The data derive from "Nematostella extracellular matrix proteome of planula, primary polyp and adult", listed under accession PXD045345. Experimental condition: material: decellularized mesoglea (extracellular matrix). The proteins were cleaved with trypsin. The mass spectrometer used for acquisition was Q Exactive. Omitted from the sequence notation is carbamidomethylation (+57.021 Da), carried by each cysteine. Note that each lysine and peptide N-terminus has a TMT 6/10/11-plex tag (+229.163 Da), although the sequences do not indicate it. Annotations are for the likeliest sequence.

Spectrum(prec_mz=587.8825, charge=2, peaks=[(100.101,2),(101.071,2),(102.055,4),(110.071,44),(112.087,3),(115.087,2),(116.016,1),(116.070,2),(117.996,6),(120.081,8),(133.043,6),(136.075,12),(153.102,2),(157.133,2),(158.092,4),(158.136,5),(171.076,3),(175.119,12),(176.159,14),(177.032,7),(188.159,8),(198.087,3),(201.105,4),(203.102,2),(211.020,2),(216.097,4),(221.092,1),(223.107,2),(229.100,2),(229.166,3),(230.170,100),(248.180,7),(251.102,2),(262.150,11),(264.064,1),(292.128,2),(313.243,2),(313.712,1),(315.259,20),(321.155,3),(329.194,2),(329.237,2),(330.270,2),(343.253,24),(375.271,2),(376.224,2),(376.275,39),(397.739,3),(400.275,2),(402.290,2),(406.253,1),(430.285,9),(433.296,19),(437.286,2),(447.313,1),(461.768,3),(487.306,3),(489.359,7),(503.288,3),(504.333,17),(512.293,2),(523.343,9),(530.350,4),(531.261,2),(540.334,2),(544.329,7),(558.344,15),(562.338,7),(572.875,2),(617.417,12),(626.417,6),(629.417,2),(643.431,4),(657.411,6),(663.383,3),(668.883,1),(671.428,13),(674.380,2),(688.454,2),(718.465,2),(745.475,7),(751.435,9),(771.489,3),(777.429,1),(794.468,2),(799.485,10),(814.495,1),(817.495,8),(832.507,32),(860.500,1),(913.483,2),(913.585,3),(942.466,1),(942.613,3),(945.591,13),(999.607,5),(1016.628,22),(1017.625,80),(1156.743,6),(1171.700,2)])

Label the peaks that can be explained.
101.071 → Q immonium
198.087 → internal SGA-H2O
216.097 → internal SGA
230.170 → tag ion
315.259 → a1+
343.253 → b1+
376.275 → y1+
402.290 → a2+
430.285 → b2+
487.306 → b3+
504.333 → y2+
530.350 → a4+
540.334 → b4-H2O+
558.344 → b4+
617.417 → y3+
643.431 → a5+
671.428 → b5+
688.454 → y4+
745.475 → y5+
771.489 → a6+
799.485 → b6+
814.495 → y6-H2O+
832.507 → y6+

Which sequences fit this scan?
- ISGALQK | almost certain

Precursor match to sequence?
theoretical_mz=587.8816; error=+1.5 ppm.

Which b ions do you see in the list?
b1, b2, b3, b4, b5 and b6.